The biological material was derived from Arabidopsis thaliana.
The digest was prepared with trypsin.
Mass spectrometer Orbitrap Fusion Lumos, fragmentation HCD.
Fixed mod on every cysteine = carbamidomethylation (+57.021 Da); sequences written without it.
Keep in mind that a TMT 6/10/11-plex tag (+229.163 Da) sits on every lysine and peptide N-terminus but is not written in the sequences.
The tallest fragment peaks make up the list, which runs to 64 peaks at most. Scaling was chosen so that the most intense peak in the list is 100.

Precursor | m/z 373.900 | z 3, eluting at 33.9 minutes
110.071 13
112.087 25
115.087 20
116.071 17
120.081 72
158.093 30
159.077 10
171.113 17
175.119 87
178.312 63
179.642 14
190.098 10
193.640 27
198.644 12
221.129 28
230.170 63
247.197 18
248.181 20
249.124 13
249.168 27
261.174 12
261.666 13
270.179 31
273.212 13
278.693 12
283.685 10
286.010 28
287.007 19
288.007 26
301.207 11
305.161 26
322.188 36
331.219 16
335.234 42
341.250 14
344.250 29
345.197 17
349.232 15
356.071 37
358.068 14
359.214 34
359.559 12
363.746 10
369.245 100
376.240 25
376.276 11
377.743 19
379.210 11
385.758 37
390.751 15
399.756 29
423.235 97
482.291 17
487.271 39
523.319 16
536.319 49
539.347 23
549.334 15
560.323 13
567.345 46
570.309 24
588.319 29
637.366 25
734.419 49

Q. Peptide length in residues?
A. It contains 7 residues.

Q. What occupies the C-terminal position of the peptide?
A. Arginine (R).

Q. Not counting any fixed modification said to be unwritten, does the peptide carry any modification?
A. No, none to report.

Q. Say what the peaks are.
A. 112.09 (imm R-NH3), 120.08 (imm F), 158.09 (y1-NH3), 175.12 (y1), 193.64 (b1²⁺), 230.17 (whole tag), 283.69 (b3-H2O²⁺), 305.16 (y2-NH3), 322.19 (y2), 349.23 (b4²⁺), 390.75 (b5-H2O²⁺), 399.76 (b5²⁺), 423.24 (y3), 536.32 (y4), 567.35 (b3-NH3), 637.37 (y5), 734.42 (y6)

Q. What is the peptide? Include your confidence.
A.
1. RPTLTFR 0.99

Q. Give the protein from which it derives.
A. L-type lectin-domain containing receptor kinase S.1 (LECRKS1, Q9M9E0), residues 232 to 238; it is shared, with other genes numbering 2.

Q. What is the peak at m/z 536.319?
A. m/z 536.319 is due to y4, that is, the last 4 residues (LTFR), charge 1+.